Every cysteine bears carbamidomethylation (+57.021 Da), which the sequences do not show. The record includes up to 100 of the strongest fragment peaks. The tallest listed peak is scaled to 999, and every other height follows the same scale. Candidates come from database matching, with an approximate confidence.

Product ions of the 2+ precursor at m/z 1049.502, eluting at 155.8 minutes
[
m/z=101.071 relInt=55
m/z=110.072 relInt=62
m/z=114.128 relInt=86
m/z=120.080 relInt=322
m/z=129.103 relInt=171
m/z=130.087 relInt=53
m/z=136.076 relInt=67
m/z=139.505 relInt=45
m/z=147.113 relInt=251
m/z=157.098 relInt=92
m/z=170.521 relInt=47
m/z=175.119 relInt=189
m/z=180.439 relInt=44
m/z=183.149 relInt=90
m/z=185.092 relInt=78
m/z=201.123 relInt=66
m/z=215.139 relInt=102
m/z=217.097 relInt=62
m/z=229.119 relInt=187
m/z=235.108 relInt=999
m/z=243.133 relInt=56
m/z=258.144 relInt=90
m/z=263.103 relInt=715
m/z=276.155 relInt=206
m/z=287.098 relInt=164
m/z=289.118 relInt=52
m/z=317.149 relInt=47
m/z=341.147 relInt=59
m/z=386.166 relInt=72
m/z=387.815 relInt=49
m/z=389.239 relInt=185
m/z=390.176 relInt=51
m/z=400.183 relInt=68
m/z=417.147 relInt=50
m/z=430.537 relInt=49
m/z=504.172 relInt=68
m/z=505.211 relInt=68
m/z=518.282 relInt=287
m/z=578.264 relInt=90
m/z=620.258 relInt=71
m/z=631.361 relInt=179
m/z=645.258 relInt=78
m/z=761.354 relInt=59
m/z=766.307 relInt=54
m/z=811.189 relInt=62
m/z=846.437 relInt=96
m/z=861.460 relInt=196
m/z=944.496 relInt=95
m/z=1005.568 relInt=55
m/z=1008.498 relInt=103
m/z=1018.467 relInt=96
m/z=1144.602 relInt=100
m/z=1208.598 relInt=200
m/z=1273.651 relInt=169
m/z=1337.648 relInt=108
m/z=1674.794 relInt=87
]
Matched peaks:
120.08 → Imm-F
129.10 → y(1)-H2O
130.09 → y(1)-NH3
147.11 → y(1)
201.12 → int SL
215.14 → int EL-CO
229.12 → int ID
235.11 → a(2)
243.13 → int EL
258.14 → y(2)-H2O
263.10 → b(2)
276.16 → y(2)
287.10 → int DGN
386.17 → int DGNV
389.24 → y(3)
400.18 → int IDGN
518.28 → y(4)
631.36 → y(5)
645.26 → b(6)-NH3
761.35 → b(7)
861.46 → y(7)
944.50 → y(8)-CH4SO
1008.50 → y(8)
1208.60 → y(10)
1273.65 → y(11)-CH4SO
1337.65 → y(11)
Match: DFIDGNVESLM[+15.9949]TELEIEK [0.99]
PTMs: oxidation on M11; Chemical formula: C90H144N20O35S; Theoretical neutral mass: 2096.9824 Da; Explained intensity: 71%; Source protein: Centriolin (CNTRL, Q7Z7A1); Position in protein: 1392-1409; Precursor neutral mass: 2096.989 Da

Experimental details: Sampled organism(s): Homo sapiens. Conditions of this sample: material: purified centrosomes; extract: centrosome fraction; method: nanoLC-MS/MS, Q Exactive. The digest was prepared with trypsin. Fragmentation method: HCD.